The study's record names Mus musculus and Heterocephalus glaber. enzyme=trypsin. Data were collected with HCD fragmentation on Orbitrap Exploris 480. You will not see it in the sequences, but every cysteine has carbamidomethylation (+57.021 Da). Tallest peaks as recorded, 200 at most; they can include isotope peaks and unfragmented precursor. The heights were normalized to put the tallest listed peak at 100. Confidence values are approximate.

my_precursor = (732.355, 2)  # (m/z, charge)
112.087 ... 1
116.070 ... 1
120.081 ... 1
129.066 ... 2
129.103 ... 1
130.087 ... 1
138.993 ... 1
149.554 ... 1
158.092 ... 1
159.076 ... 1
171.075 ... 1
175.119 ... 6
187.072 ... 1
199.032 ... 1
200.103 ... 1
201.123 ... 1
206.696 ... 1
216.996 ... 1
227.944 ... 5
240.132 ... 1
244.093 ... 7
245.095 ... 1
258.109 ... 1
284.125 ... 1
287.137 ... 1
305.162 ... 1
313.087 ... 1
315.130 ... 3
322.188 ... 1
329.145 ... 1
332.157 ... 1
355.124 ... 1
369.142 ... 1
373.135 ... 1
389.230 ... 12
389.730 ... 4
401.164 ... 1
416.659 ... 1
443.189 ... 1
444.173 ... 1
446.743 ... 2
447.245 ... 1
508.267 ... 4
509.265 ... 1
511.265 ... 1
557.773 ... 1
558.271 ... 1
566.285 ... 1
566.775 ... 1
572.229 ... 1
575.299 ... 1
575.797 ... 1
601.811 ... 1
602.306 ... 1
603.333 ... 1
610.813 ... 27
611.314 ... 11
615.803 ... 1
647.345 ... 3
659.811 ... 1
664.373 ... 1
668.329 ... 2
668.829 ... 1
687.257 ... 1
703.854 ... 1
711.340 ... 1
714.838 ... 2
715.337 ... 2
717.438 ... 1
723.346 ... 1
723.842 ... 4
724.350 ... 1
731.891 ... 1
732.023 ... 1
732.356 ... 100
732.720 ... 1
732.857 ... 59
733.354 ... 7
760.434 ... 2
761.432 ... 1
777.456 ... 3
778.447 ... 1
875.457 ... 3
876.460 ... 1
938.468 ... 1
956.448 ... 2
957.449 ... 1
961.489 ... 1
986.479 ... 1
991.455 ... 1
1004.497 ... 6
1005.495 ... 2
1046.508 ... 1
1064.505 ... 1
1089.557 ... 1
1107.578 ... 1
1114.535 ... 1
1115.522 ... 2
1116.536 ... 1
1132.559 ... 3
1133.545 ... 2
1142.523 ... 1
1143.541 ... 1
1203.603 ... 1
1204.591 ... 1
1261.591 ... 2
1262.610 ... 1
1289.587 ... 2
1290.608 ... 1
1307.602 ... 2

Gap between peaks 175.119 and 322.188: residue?
The interval measures 147.069 and matches phenylalanine (F), residue mass 147.068.

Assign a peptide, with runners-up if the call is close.
GADAQEDLRWFR
ID confidence: high

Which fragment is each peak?
precursor^2 (732.356); precursor^2 iso1 (732.857); y9^2 (610.813); y9^2 iso1 (611.314); precursor^2 iso2 (733.354); b3 (244.093); y7-NH3 (1004.497); y1 (175.119); y3 (508.267); precursor-NH3^2 (723.842); b4 (315.130); y6-NH3 (875.457); y8-NH3 (1132.559); y5 (777.456); y4-NH3 (647.345); y5-NH3 (760.434); b11 (1289.587); b9 (956.448); b2 (129.066); y7-NH3 iso1 (1005.495); y10^2 (668.329); y6^2 (446.743); a11 (1261.591); y10^2 iso1 (668.829); precursor-NH3^2 iso1 (724.350); y9-NH3 (1203.603); internal-AD (187.072); y2 (322.188); a10 (1114.535); precursor-H2O^2 (723.346); b10 (1142.523); y10-NH3^2 (659.811); a4 (287.137); y6^2 iso1 (447.245); y6-NH3 iso1 (876.460); internal-AD-CO (159.076); y9-NH3^2 (602.306); b5 (443.189); internal-AQ (200.103); y8^2 (575.299); imm F (120.081); b7 (687.257); y11^2 (703.854); b9 iso1 (957.449); y8-NH3^2 (566.775); internal-QED-H2O (355.124); internal-QED (373.135); y7^2 (511.265); y8-H2O^2 (566.285); b6 (572.229); y8^2 iso1 (575.797); y2-NH3 (305.162); y5-NH3 iso1 (761.432); internal-DAQE (444.173); imm R-NH3 (112.087); y9-H2O^2 (601.811); internal-QE (258.109); internal-AQE (329.145); y4 (664.373); b3 iso1 (245.095); y1-NH3 (158.092)

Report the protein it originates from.
Protein kinase C and casein kinase substrate in neurons protein 1 (Pacsin1, Q61644, Mus musculus), residues 274 to 285 (shared; other genes: 2).

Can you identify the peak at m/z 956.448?
The annotation at m/z 956.448 is b9, which stands for the first 9 residues (GADAQEDLR), charge 1+.

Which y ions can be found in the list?
y1, y2, y3, y4, y5, y6, y7, y8, y9, y10 and y11.